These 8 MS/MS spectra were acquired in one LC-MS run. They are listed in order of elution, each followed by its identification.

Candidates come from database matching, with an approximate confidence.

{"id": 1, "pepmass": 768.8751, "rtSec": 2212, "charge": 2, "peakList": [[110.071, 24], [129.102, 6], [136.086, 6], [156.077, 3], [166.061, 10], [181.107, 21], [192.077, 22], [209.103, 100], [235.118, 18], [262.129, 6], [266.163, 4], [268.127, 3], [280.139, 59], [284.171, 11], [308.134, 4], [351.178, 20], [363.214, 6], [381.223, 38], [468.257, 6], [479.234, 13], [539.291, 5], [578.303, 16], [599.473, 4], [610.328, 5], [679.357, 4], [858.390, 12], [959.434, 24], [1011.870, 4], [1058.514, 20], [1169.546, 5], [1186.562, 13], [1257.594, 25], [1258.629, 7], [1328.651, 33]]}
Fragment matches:
  284.171 y2 +HK
  381.223 y3 +P
  468.257 y4 +S
  539.291 y5 +A
  610.328 y6 +A
  858.390 y8 +C[Methylthio]V
  959.434 y9 +T
  1058.514 y10 +V
  1186.562 y11 +Q
  1257.594 y12 +A
  1328.651 y13 +A
  209.103 b2 +AH
  280.139 b3 +A
  351.178 b4 +A
  479.234 b5 +Q
  578.303 b6 +V
  679.357 b7 +T
  129.102 y1-H2O
  363.214 y3-H2O
  1169.546 y11-NH3
  262.129 b3-H2O
  181.107 a2
  235.118 internal PH
  110.071 immonium H
Best candidate: AHAAQVTC[Methylthio]VAASPHK, firm, 99%
PTMs: methylthio (MMTS) blocking on C8
Explained intensity: 88%
Taxon: Homo sapiens
Measured neutral mass: 1535.736 Da

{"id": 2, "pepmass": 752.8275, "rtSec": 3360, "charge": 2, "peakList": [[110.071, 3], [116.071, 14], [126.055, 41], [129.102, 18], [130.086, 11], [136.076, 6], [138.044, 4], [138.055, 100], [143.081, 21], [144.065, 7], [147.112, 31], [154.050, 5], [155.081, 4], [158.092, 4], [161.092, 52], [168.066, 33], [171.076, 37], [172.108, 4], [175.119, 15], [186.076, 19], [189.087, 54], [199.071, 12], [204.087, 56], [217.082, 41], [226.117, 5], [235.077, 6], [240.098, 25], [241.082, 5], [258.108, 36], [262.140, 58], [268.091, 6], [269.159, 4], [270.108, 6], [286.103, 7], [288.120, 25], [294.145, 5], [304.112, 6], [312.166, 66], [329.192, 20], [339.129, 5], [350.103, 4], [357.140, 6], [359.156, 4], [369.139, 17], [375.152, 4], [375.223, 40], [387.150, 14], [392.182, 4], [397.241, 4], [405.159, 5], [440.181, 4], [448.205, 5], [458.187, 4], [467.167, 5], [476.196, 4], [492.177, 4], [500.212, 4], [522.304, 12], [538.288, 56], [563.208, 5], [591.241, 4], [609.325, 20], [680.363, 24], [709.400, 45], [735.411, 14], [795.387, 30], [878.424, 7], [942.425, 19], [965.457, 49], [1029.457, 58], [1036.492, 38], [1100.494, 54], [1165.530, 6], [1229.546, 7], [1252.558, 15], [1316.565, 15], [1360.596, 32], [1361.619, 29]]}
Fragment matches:
  147.112 y1 +K
  262.140 y2 +D
  375.223 y3 +L
  538.288 y4 +Y
  609.325 y5 +A
  680.363 y6 +A
  795.387 y7 +D
  942.425 y8 +M[Oxidation]
  1029.457 y9 +S
  1100.494 y10 +A
  1229.546 y11 +E
  1316.565 y12 +S
  189.087 b2 +TS
  405.159 b4 +SE
  476.196 b5 +A
  129.102 y1-H2O
  130.086 y1-NH3
  878.424 y8-CH4SO
  965.457 y9-CH4SO
  1036.492 y10-CH4SO
  1165.530 y11-CH4SO
  171.076 b2-H2O
  258.108 b3-H2O
  387.150 b4-H2O
  458.187 b5-H2O
  161.092 a2
  448.205 a5
  143.081 internal AA
  199.071 internal SE-H2O
  217.082 internal SE
  270.108 internal SEA-H2O
  286.103 internal SSE-H2O
  288.120 internal SEA
  304.112 internal SSE
  350.103 internal SM[Oxidation]D
  375.152 internal SSEA
  392.182 internal YLD
  136.076 immonium Y
Best candidate: TSSEASM[Oxidation]DAAYLDK, firm, 99%
PTMs: oxidation on M7
Explained intensity: 57%
Taxon: Homo sapiens
Measured neutral mass: 1503.640 Da

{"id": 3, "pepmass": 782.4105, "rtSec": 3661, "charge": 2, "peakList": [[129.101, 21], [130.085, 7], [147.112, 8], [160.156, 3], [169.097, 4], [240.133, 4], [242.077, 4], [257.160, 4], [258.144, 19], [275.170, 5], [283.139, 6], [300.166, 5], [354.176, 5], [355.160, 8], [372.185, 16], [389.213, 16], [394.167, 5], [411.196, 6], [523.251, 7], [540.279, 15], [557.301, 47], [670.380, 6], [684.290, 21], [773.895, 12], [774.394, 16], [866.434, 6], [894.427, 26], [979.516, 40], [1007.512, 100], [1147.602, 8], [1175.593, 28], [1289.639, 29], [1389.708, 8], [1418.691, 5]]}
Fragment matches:
  147.112 y1 +K
  275.170 y2 +Q
  389.213 y3 +N
  557.301 y5 +PA
  670.380 y6 +L
  684.290 b6
  894.427 b8 +PI
  1007.512 b9 +L
  1175.593 b11 +PA
  1289.639 b12 +N
  129.101 y1-H2O
  130.085 y1-NH3
  257.160 y2-H2O
  258.144 y2-NH3
  372.185 y3-NH3
  540.279 y5-NH3
  866.434 a8
  979.516 a9
  1147.602 a11
  773.895 p-NH3++
  169.097 internal PA
  283.139 internal PAN
  411.196 internal PANQ
  774.394 p-NH3++ 13C
Best candidate: [Gln->pyro-Glu]-QAESERPILPANQK, good, 90%
PTMs: cyclisation to pyroglutamate on the N-terminus
Explained intensity: 90%
Taxon: Homo sapiens
Measured neutral mass: 1562.806 Da

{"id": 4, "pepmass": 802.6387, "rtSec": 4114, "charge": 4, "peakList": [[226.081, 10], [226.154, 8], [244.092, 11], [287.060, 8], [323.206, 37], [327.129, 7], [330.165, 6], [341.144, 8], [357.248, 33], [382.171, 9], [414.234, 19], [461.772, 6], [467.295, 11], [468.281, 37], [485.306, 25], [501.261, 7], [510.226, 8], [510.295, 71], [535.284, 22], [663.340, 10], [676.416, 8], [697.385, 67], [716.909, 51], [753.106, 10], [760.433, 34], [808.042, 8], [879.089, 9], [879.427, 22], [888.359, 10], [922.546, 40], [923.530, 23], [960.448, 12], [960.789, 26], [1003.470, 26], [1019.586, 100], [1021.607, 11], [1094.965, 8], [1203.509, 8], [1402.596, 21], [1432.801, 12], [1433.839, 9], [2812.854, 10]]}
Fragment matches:
  357.248 y3 +PLK
  485.306 y4 +Q
  697.385 y6 +PD
  461.772 y8++ +PK
  1019.586 y9 +P
  510.295 y9++
  1432.801 y13
  716.909 y13++
  760.433 y14++ +S
  879.089 y23+++
  330.165 b3 +SLE
  888.359 b15++
  1094.965 b19++
  467.295 y4-H2O
  468.281 y4-NH3
  226.081 internal EN-H2O
  226.154 internal KP
  244.092 internal EN
  287.060 internal C[Methylthio]H
  323.206 internal KPP
  341.144 internal PDQ
  414.234 internal PTSK
  535.284 internal PPKPD
  663.340 internal PPKPDQ
  879.427 y23+++ 13C
Best candidate: SLENETLNKEEDC[Methylthio]HSPTSKPPKPDQPLK, good, 90%
PTMs: methylthio (MMTS) blocking on C13
Explained intensity: 72%
Taxon: Homo sapiens
Measured neutral mass: 3206.526 Da

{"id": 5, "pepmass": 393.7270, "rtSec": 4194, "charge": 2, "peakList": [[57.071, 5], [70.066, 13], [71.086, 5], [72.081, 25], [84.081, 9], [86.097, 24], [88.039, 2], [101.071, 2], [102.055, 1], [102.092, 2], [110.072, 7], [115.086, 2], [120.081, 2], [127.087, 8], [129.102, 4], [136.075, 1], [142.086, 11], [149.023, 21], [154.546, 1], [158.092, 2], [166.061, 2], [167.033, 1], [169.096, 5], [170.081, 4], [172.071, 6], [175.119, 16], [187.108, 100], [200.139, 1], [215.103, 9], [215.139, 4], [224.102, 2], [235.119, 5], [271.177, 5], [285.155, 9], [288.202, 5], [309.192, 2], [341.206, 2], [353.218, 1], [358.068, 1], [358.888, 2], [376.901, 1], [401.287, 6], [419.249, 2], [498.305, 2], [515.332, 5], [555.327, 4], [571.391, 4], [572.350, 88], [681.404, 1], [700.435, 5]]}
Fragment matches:
  175.119 y1 +R
  288.202 y2 +L
  401.287 y3 +L
  515.332 y4 +N
  572.350 y5 +G
  215.103 b2 +DV
  158.092 y1-NH3
  271.177 y2-NH3
  498.305 y4-NH3
  555.327 y5-NH3
  88.039 a1
  187.108 a2
  172.071 internal GN
  285.155 internal GNL
  72.081 immonium V
  86.097 immonium L/I
Best candidate: DVGNLLR, firm, 99%
PTMs: none
Explained intensity: 69%
Taxon: Homo sapiens
Measured neutral mass: 785.439 Da

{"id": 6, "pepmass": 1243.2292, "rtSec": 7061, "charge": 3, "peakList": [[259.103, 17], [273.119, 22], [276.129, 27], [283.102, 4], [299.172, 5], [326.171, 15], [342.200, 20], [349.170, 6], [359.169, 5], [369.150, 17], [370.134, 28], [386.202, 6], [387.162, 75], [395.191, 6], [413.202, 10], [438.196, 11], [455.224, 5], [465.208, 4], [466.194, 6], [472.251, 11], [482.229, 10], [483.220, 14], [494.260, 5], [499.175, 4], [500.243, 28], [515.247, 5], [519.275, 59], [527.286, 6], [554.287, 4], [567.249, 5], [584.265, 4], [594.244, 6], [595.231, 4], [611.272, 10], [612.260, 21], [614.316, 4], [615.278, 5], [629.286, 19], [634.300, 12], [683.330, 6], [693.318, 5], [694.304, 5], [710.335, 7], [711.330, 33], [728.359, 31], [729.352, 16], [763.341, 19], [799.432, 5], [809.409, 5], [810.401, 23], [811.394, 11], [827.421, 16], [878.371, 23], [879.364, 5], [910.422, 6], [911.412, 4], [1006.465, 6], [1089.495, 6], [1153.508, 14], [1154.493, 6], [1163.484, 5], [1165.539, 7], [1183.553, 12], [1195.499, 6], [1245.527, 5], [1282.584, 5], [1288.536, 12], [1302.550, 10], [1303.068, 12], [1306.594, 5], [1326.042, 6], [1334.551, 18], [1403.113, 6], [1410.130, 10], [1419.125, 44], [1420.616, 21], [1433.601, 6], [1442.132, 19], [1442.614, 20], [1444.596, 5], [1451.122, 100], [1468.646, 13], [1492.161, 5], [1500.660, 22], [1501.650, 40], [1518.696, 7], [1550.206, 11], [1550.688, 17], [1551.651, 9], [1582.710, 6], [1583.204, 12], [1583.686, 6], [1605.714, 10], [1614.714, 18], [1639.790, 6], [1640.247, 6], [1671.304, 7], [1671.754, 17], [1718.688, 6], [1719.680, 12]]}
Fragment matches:
  349.170 y3 +DSK
  519.275 y5 +GL
  634.300 y6 +D
  763.341 y7 +E
  878.371 y8 +D
  1006.465 y9 +K
  1153.508 y10 +M[Oxidation]
  1718.688 y15
  1195.499 y22++
  1288.536 y24++ +SV
  1451.122 y27++ +PEV
  1500.660 y28++ +V
  1550.206 y29++ +V
  1614.714 y30++ +E
  259.103 b3 +NSG
  387.162 b4 +Q
  500.243 b5 +I
  629.286 b6 +E
  728.359 b7 +V
  827.421 b8 +V
  1163.484 y22-CH4SO++
  1419.125 y27-CH4SO++
  1442.132 y27-H2O++
  1442.614 y27-NH3++
  1492.161 y28-NH3++
  1582.710 y30-CH4SO++
  1605.714 y30-H2O++
  369.150 b4-H2O
  370.134 b4-NH3
  482.229 b5-H2O
  483.220 b5-NH3
  611.272 b6-H2O
  612.260 b6-NH3
  710.335 b7-H2O
  711.330 b7-NH3
  809.409 b8-H2O
  810.401 b8-NH3
  359.169 a4
  472.251 a5
  799.432 a8
  273.119 internal SGQ
  299.172 internal GQI
  326.171 internal VPE
  342.200 internal IEV
  386.202 internal SGQI
  413.202 internal PEVS
  1583.204 y30-CH4SO++ 13C
  1719.680 y15 13C
Best candidate: NSGQIEVVPEVSVSSSHSSVSSC[Methylthio]LEM[Oxidation]KDEDGLDSK, good, 90%
PTMs: methylthio (MMTS) blocking on C23 and oxidation on M26
Explained intensity: 67%
Taxon: Homo sapiens
Measured neutral mass: 3726.666 Da

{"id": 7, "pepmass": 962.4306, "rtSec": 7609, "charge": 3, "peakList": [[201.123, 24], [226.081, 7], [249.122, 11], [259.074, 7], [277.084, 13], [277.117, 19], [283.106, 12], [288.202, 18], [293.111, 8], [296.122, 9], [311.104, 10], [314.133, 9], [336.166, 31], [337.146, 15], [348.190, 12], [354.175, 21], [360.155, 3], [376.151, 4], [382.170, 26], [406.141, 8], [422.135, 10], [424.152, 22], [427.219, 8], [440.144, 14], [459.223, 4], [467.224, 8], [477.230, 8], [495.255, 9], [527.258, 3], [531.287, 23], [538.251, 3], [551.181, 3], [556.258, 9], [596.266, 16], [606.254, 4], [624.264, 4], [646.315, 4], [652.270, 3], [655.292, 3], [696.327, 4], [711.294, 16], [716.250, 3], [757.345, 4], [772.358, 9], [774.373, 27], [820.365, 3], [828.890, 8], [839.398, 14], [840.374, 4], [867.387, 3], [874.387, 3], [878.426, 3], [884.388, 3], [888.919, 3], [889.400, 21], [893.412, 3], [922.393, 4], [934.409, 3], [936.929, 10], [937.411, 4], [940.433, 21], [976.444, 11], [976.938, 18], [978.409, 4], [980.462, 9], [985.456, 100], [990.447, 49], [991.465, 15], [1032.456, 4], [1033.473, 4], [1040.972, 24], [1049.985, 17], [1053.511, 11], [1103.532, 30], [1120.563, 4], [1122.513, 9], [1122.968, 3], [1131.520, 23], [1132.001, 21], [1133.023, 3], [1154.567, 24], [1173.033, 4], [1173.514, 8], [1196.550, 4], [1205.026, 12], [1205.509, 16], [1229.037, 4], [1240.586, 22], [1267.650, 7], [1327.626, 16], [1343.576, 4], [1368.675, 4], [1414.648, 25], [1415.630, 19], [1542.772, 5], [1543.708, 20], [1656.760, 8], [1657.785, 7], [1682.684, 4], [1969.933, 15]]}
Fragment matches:
  288.202 y2 +IR
  531.287 y4 +NE
  646.315 y5 +D
  774.373 y6 +Q
  889.400 y7 +D
  990.447 y8 +T
  1103.532 y9 +L
  1240.586 y10 +H
  1327.626 y11 +S
  1414.648 y12 +S
  1543.708 y13 +E
  772.358 y13++
  1656.760 y14 +L
  828.890 y14++
  893.412 y15++ +E
  936.929 y16++ +S
  985.456 y17++ +P
  1049.985 y18++ +E
  1131.520 y19++ +Y
  1205.026 y20++ +M[Oxidation]
  201.123 b2 +SI
  348.190 b3 +F
  477.230 b4 +E
  624.264 b5 +M[Oxidation]
  757.345 y6-NH3
  976.444 y17-H2O++
  976.938 y17-NH3++
  1040.972 y18-H2O++
  1122.513 y19-H2O++
  1173.033 y20-CH4SO++
  459.223 b4-H2O
  606.254 b5-H2O
  249.122 internal FE-CO
  259.074 internal EM[Oxidation]-H2O
  277.084 internal EM[Oxidation]
  277.117 internal FE
  293.111 internal YE
  296.122 internal EPS-H2O
  311.104 internal M[Oxidation]Y
  314.133 internal EPS
  406.141 internal FEM[Oxidation]-H2O
  422.135 internal EM[Oxidation]Y-H2O
  424.152 internal FEM[Oxidation]
  427.219 internal PSEL
  440.144 internal EM[Oxidation]Y
  467.224 internal HLTD
  556.258 internal PSELE
Best candidate: SIFEM[Oxidation]YEPSELESSHLTDQDNEIR, firm, 99%
PTMs: oxidation on M5
Explained intensity: 62%
Taxon: Homo sapiens
Measured neutral mass: 2884.270 Da

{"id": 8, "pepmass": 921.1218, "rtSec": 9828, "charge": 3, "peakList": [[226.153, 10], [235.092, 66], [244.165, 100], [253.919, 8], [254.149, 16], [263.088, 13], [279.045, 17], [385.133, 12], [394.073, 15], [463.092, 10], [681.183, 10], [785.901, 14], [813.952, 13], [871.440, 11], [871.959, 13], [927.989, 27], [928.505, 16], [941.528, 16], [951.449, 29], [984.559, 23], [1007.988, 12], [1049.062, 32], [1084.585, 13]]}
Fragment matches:
  244.165 y2 +PK
  813.952 y14++
  927.989 y16++ +LD
  984.559 y17++ +I
  1049.062 y18++ +E
  1084.585 y19++ +A
  263.088 b2 +IC[Methylthio]
  226.153 y2-H2O
  235.092 a2
  279.045 internal C[Methylthio]E
  394.073 internal C[Methylthio]ED
Best candidate: IC[Methylthio]EDSAEILDSDVLDRPLNIM[Oxidation]IPK, good, 90%
PTMs: methylthio (MMTS) blocking on C2 and oxidation on M21
Explained intensity: 66%
Taxon: Homo sapiens
Measured neutral mass: 2760.344 Da

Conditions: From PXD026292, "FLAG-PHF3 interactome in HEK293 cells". The sample comes from Homo sapiens. Sample conditions: strain: HEK293T; material: cells (anti-FLAG immunoprecipitate); time: 48 h after transfection; extract: glycine eluate, trypsin digest. Peptides were produced with trypsin as the protease. Acquired on Q Exactive with HCD.